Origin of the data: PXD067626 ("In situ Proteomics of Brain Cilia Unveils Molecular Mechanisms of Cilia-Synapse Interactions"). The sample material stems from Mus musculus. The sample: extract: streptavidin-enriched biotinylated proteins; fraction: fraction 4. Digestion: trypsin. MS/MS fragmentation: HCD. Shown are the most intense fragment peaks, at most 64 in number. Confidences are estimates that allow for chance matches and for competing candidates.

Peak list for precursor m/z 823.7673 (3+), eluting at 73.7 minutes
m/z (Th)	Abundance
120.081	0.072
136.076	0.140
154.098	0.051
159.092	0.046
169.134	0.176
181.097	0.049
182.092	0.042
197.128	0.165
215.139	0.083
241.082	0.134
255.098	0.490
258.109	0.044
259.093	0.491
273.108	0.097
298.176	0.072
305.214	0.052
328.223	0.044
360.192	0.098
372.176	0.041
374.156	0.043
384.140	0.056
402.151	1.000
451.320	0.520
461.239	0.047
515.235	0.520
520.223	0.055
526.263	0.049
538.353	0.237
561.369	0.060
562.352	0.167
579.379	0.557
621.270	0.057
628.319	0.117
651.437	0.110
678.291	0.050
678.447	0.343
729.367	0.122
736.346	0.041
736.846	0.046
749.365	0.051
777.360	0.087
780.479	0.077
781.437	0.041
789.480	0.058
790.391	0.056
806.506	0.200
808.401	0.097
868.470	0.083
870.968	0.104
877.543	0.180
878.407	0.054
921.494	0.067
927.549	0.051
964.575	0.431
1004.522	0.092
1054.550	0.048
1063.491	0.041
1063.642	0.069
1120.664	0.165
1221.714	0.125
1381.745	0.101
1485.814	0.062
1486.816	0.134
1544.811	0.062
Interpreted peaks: {"451.320": "y_1 +K(+304.21)", "579.379": "y_2 +Q", "678.447": "y_3 +V", "806.506": "y_4 +Q", "877.543": "y_5 +A", "964.575": "y_6 +S", "1063.642": "y_7 +V", "1120.664": "y_8 +G", "1221.714": "y_9 +T", "1381.745": "y_10 +C(+57.02)", "1544.811": "y_11 +Y", "870.968": "y_13(2+) +PV", "921.494": "y_14(2+) +T", "273.108": "b_2 +(+42.01)-TE", "402.151": "b_3 +E", "515.235": "b_4 +L", "628.319": "b_5 +I", "729.367": "b_6 +T", "561.369": "y_2-H2O", "562.352": "y_2-NH3", "789.480": "y_4-NH3", "255.098": "b_2-H2O", "384.140": "b_3-H2O", "808.401": "b_7-H2O", "374.156": "a_3", "169.134": "int(PV-CO)", "197.128": "int(PV)", "215.139": "int(IT)", "241.082": "int(EE-H2O)", "259.093": "int(EE)", "298.176": "int(TPV)", "328.223": "int(LIT)", "360.192": "int(PVY)", "372.176": "int(EEL)", "461.239": "int(TPVY)", "520.223": "int(PVYC(+57.02))", "621.270": "int(PVYC(+57.02)T)", "678.291": "int(PVYC(+57.02)TG)", "136.076": "imm. Y", "305.214": "whole tag"}
Sequence: (+42.01)-TEELITPVYC(+57.02)TGVSAQVQK(+304.21)
Confidence: confident
Elemental formula: C102[13C]7H178N24[15N]2O36S
Theoretical neutral mass: 2468.2793 Da
Precursor error: +0.3 ppm
Matched intensity: 82%
Bond coverage: 16 of 18
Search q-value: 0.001
Taxon: Mus musculus
Measured neutral mass: 2468.280 Da
Order not fixed by the main ion series: T1-E2, P7-V8